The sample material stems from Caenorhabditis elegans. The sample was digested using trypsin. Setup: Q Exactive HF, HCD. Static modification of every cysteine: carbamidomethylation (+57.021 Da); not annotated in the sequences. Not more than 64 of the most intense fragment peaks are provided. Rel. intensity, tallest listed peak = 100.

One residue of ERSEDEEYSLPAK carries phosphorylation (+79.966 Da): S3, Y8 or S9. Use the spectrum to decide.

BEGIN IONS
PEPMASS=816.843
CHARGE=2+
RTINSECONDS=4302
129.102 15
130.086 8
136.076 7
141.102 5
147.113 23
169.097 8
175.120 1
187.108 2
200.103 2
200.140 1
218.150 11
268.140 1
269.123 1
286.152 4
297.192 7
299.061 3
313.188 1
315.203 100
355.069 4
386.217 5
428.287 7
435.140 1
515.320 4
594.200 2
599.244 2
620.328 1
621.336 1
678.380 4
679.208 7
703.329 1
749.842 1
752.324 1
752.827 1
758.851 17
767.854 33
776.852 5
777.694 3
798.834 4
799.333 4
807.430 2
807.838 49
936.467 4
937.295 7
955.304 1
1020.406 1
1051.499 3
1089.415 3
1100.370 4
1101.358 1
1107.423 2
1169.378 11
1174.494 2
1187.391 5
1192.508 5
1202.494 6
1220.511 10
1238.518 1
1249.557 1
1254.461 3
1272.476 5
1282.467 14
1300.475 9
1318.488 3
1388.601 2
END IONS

S3 fits y6 at 678.380, y8 at 936.467 and y9 at 1051.499; the alternative, Y8, fails to. The modification must be on S3, not on S9, to fit y5 at 515.320, y6 at 678.380 and y8 at 936.467. site: S3 | peptide: ERS(+79.97)EDEEYSLPAK.

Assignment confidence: 99%
Assigned peaks:
* 147.113 = y1 +K
* 218.150 = y2 +A
* 315.203 = y3 +P
* 428.287 = y4 +L
* 515.320 = y5 +S
* 678.380 = y6 +Y
* 807.430 = y7 +E
* 936.467 = y8 +E
* 1051.499 = y9 +D
* 752.324 = y12 2+ +RS(+79.97)E
* 286.152 = b2 +ER
* 955.304 = b7
* 1318.488 = b10 +YSL
* 129.102 = y1-H2O
* 130.086 = y1-NH3
* 200.140 = y2-H2O
* 297.192 = y3-H2O
* 1249.557 = y11-H3PO4
* 703.329 = y12-H3PO4 2+
* 268.140 = b2-H2O
* 269.123 = b2-NH3
* 435.140 = b3-H2O
* 599.244 = b5-H3PO4
* 679.208 = b5-H2O
* 937.295 = b7-H2O
* 1100.370 = b8-H2O
* 1107.423 = b9-H3PO4
* 1187.391 = b9-H2O
* 594.200 = b9-H2O 2+
* 1220.511 = b10-H3PO4
* 1300.475 = b10-H2O
* 1388.601 = b12-H3PO4
* 767.854 = prec-H3PO4 2+
* 807.838 = prec-H2O 2+
* 141.102 = int(PA-CO)
* 169.097 = int(PA)
* 136.076 = imm Y
* 752.827 = y12 2+ 13C